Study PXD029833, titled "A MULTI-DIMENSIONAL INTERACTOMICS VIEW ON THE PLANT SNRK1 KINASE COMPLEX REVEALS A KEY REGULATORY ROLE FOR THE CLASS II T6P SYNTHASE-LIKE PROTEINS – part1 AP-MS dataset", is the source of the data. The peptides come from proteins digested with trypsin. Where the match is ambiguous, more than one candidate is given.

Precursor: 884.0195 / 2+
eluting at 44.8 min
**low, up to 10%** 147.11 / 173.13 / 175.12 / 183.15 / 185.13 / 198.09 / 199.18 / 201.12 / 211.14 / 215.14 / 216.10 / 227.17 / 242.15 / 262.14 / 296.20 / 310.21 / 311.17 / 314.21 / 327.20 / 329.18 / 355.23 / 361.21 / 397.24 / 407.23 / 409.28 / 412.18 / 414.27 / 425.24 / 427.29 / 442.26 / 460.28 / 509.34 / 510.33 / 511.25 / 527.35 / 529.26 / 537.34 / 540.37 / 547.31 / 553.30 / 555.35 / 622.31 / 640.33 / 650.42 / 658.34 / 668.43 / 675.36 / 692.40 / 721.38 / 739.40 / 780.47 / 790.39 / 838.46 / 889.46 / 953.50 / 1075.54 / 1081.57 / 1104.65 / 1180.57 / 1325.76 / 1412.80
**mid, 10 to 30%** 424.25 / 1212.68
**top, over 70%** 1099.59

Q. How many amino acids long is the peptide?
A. Length: 16 residues.

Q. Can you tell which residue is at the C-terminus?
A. It is lysine (K).

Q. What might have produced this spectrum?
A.
  LLQSLIPIVDQSVVDK [99%]

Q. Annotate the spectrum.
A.
1099.59: y10
1212.68: y11
424.25: b4-H2O
555.35: b5
1412.80: y13
442.26: b4
537.34: b5-H2O
296.20: SLI-H2O internal
527.35: a5
314.21: SLI internal
329.18: LQS internal
311.17: LQS-H2O internal
199.18: a2
425.24: b4-NH3
355.23: b3
675.36: y6
790.39: y7
227.17: b2
1325.76: y12
201.12: SL internal
216.10: QS internal
889.46: y8
668.43: b6
553.30: PIVDQ internal
242.15: LQ internal
198.09: QS-H2O internal
211.14: IP internal
547.31: y5
650.42: b6-H2O
640.33: PIVDQS internal
173.13: SL-CO internal
183.15: IP-CO internal
310.21: PIV internal
147.11: y1
658.34: y6-NH3
361.21: y3
414.27: a4
262.14: y2
460.28: y4

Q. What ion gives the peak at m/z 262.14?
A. Peak at m/z 262.14, assigned y2: the last 2 residues (DK), charge 1+.

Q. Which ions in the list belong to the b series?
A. b2, b3, b4, b5 and b6.

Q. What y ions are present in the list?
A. y1, y2, y3, y4, y5, y6, y7, y8, y10, y11, y12 and y13.

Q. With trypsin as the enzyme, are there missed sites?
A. None.